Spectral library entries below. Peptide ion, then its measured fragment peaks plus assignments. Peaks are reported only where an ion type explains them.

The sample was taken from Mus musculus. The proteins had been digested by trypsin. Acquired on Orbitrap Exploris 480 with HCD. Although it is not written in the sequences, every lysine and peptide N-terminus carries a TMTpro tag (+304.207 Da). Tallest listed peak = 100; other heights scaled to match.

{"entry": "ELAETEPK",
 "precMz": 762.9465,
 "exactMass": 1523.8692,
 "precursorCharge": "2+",
 "mz_values": [305.216, 406.264, 434.259, 451.322, 519.348, 547.344, 548.376, 590.387, 618.382, 659.408, 677.420, 719.430, 747.425, 753.944, 760.457, 778.468, 820.478, 830.461, 848.474, 889.500, 907.510, 949.521, 959.507, 977.517, 1091.636],
 "intensity_values": [11, 8, 39, 8, 6, 29, 100, 3, 23, 9, 9, 4, 29, 3, 2, 14, 3, 7, 20, 3, 9, 7, 10, 47, 8],
 "ion": ["whole tag", "a1", "b1", "y1", "a2", "b2", "y2", "a3", "b3", "y3-H2O", "y3", "a4", "b4", "parent-H2O++", "y4-H2O", "y4", "a5", "b5-H2O", "b5", "y5-H2O", "y5", "a6", "b6-H2O", "b6", "y7"]}
Confidence: 0.99

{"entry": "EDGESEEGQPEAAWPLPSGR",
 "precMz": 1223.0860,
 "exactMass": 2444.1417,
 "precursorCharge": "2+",
 "mz_values": [159.093, 175.120, 298.142, 305.216, 399.202, 416.228, 434.260, 549.288, 609.340, 626.366, 735.352, 812.450, 822.385, 951.433, 954.525, 1080.477, 1081.480, 1180.618, 1181.622, 1265.554, 1266.556, 1365.703, 1366.704, 2012.932],
 "intensity_values": [14, 54, 14, 35, 18, 62, 48, 49, 16, 100, 34, 21, 17, 23, 37, 23, 26, 36, 48, 47, 49, 23, 35, 16],
 "ion": ["imm W", "y1", "internal-PEA", "whole tag", "y4-NH3", "y4", "b1", "b2", "y6-NH3", "y6", "b4", "y7", "b5", "b6", "y9", "b7", "b7 iso1", "y11", "y11 iso1", "b9", "b9 iso1", "y13", "y13 iso1", "b16-NH3"]}
Confidence: 0.99

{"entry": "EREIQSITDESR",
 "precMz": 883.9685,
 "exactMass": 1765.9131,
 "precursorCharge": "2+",
 "mz_values": [158.093, 175.120, 262.153, 305.216, 373.185, 391.196, 434.259, 607.272, 667.343, 688.874, 691.407, 702.377, 815.469, 874.962, 875.457, 935.448, 1048.532, 1159.568, 1177.575, 1376.742, 1477.798, 1505.786, 1564.828, 1592.810],
 "intensity_values": [4, 35, 72, 5, 6, 54, 4, 4, 11, 13, 4, 6, 5, 23, 100, 5, 11, 5, 9, 63, 5, 15, 7, 6],
 "ion": ["y1-NH3", "y1", "y2", "whole tag", "y3-H2O", "y3", "b1", "y5", "y11++", "b9++", "a3", "b3-NH3", "b4-NH3", "parent-H2O++", "parent-NH3++", "y8", "y9", "y10-H2O", "y10", "b9", "a10", "b10", "a11", "b11"]}
Confidence: 0.99

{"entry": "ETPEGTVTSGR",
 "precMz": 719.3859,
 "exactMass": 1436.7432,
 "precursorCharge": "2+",
 "mz_values": [157.109, 158.093, 175.120, 215.115, 305.216, 406.265, 420.223, 434.259, 535.308, 677.360, 710.378, 903.458, 919.472, 1004.507],
 "intensity_values": [21, 19, 94, 28, 64, 35, 22, 77, 78, 73, 41, 99, 28, 100],
 "ion": ["y1-H2O", "y1-NH3", "y1", "y2-NH3", "whole tag", "a1", "y4", "b1", "b2", "y7", "parent-H2O++", "y9", "b6", "y10"]}
Confidence: 0.99